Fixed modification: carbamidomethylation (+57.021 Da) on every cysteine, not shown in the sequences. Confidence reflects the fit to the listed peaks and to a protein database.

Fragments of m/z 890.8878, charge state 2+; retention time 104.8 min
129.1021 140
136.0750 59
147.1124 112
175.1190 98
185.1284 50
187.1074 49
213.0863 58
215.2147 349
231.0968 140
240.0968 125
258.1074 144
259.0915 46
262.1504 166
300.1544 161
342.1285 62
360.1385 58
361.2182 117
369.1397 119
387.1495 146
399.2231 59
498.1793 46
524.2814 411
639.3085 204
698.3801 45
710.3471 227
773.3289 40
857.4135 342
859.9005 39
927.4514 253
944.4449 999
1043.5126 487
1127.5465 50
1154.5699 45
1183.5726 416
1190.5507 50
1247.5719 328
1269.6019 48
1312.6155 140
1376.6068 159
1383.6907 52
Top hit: SSTEEGM(+15.99)VSFADYVSR
Assignment confidence: 0.99
Modified residues: oxidation on M7
Elemental formula: C74H113N19O30S
Monoisotopic mass: 1779.7621 Da
Error: -0.6 ppm
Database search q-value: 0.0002
Measured neutral mass: 1779.761 Da
Residues the ladder does not order: S1-E4
Matched peaks: 136.0750 imm Y | 175.1190 y1 | 187.1074 int(VS) | 213.0863 int(TE-18) | 231.0968 int(TE) | 258.1074 b3-18 | 259.0915 int(EE) | 262.1504 y2 | 342.1285 int(TEE-18) | 360.1385 int(TEE) | 361.2182 y3 | 387.1495 b4-18 | 524.2814 y4 | 639.3085 y5 | 710.3471 y6 | 773.3289 b8-64 | 857.4135 y7 | 944.4449 y8 | 1043.5126 y9 | 1183.5726 y11-64 | 1190.5507 y10 | 1247.5719 y11 | 1312.6155 y12-64 | 1376.6068 y12

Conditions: Recorded for this sample: organism: microbial mat metagenome (Epsilon- and Gammaproteobacteria); material: filamentous microbial biofilm; setting: shallow-water marine gas vent, about 3 m depth; extract: total protein, Laemmli buffer and urea, in-gel trypsin digest; method: label-free nanoLC-MS/MS, C18, Q Exactive HF, data-dependent acquisition. enzyme=trypsin.